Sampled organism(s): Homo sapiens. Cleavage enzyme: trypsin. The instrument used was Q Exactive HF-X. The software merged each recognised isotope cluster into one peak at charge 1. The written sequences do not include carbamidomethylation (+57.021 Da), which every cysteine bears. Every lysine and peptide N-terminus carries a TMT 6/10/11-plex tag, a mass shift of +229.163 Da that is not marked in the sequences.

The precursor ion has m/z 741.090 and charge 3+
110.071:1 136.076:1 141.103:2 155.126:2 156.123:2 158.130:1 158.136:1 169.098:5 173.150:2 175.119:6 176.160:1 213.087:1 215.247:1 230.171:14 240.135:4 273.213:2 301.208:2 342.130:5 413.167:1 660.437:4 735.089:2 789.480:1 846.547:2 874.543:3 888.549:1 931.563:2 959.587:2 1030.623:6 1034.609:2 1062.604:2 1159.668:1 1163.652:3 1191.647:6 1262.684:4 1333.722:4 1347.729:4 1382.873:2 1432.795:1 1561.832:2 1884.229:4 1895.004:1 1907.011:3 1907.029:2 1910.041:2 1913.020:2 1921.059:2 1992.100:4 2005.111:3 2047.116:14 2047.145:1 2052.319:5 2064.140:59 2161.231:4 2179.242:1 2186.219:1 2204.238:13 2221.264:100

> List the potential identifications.
ASKEGMEAAVEKQR (confidence 0.99)

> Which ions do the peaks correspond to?
175.119 [y1] | 660.437 [y3] | 789.480 [y4] | 888.549 [y5] | 959.587 [y6] | 1030.623 [y7] | 1159.668 [y8] | 1347.729 [y10] | 1921.059 [y13] | 301.208 [b1] | 874.543 [b4] | 931.563 [b5] | 1062.604 [b6] | 1191.647 [b7] | 1262.684 [b8] | 1333.722 [b9] | 1432.795 [b10] | 1561.832 [b11] | 2047.145 [b13] | 273.213 [a1] | 846.547 [a4] | 1034.609 [a6] | 1163.652 [a7] | 735.089 [prec-H2O+++] | 2221.264 [prec] | 230.171 [whole tag]

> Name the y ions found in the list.
y1, y3, y4, y5, y6, y7, y8, y10 and y13.

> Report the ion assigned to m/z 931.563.
m/z 931.563 is due to b5, that is, the first 5 residues (ASKEG), charge 1+.

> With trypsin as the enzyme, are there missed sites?
2, namely after K3 and K12.

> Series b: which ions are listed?
b1, b4, b5, b6, b7, b8, b9, b10, b11 and b13.